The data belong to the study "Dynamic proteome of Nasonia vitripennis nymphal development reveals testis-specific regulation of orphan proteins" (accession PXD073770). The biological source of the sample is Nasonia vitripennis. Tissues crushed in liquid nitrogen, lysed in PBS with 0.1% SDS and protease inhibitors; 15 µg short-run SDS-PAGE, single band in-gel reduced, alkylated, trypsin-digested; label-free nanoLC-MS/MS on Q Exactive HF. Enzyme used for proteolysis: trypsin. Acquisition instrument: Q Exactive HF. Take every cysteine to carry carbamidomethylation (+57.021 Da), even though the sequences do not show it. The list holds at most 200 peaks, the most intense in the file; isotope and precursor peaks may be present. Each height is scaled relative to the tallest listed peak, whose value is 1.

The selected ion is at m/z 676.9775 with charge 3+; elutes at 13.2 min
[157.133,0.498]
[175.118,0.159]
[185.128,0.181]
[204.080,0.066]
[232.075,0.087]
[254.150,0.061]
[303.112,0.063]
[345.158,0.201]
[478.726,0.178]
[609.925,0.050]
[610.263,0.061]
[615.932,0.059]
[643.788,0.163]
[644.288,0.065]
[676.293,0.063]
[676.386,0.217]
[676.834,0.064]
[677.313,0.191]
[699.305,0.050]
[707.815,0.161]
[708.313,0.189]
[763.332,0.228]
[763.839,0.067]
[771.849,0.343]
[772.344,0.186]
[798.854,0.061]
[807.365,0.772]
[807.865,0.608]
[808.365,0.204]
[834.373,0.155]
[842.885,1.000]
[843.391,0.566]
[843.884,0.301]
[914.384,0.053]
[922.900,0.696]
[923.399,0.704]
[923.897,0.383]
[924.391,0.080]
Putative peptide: ALCAAQQNTDERETHER
How sure: secure
Other possibilities: none in contention
Modifications: only the fixed ones | Calculated mass: 2027.9079 Da | Mass error: +1.4 ppm | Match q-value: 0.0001 | Stretches of unproven order: A1-L2, N8-D10, E11-E16
Identified fragments:
  157.133 a_2
  175.118 y_1
  185.128 b_2
  204.080 int CA-CO
  232.075 int CA
  303.112 int CAA
  345.158 b_3
  478.726 y_7(2+)
  643.788 y_10(2+)
  644.288 y_10(2+) isotope
  699.305 y_11-NH3(2+)
  707.815 y_11(2+)
  708.313 y_11(2+) isotope
  763.332 y_12-NH3(2+)
  763.839 y_12-NH3(2+) isotope
  771.849 y_12(2+)
  772.344 y_12(2+) isotope
  798.854 y_13-NH3(2+)
  807.365 y_13(2+)
  807.865 y_13(2+) isotope
  808.365 y_13(2+) 2nd isotope
  834.373 y_14-NH3(2+)
  842.885 y_14(2+)
  843.391 y_14(2+) isotope
  914.384 y_15-NH3(2+)
  922.900 y_15(2+)
  923.399 y_15(2+) isotope
  923.897 y_15(2+) 2nd isotope
  924.391 y_15(2+) 3rd isotope